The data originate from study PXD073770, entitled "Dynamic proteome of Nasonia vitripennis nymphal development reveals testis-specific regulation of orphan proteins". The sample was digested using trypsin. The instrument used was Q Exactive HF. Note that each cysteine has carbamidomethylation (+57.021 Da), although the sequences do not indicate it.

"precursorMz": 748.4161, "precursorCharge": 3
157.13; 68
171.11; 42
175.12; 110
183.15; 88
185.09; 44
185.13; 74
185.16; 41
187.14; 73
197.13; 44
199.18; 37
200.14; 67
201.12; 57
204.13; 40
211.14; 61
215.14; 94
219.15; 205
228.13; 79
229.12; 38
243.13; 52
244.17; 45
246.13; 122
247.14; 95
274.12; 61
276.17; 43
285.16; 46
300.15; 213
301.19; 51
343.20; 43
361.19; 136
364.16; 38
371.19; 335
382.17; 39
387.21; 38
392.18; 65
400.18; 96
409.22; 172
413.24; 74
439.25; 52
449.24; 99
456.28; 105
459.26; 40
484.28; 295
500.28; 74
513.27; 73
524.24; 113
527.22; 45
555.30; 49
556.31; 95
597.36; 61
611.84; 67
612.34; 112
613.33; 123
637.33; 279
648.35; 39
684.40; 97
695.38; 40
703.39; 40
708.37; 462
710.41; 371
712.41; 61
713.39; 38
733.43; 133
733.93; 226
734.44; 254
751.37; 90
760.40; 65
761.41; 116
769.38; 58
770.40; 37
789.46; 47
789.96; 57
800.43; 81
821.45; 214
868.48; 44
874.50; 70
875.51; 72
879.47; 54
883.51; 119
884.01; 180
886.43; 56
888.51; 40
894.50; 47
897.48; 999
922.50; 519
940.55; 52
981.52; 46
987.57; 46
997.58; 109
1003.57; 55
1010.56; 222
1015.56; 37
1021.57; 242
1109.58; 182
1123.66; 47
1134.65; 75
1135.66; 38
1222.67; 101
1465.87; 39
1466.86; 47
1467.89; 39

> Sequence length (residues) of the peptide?
It contains 20 residues.

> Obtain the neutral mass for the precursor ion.
2242.226 Da, found by subtracting 1.00728 from the m/z and multiplying the difference by 3.

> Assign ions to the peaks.
175.12 y1 +R
409.22 y3 +YA
524.24 y4 +D
637.33 y5 +I
708.37 y6 +A
821.45 y7 +L
922.50 y8 +T
1021.57 y9 +V
1134.65 y10 +L
710.41 b6
894.50 b8 +PS
981.52 b9 +S
1109.58 b10 +Q
555.30 b10++
1222.67 b11 +L
611.84 b11++
300.15 internal AID
392.18 internal IDY
400.18 internal PSSQ
413.24 internal LAID
513.27 internal PSSQL
612.34 internal PSSQLV

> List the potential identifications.
KIEEPIPSSQLVTLAIDYAR, high

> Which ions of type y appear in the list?
y1, y3, y4, y5, y6, y7, y8, y9 and y10.

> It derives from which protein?
26S proteasome non-ATPase regulatory subunit 8 (100115451, A0A7M7H8U9), residues 240 to 259.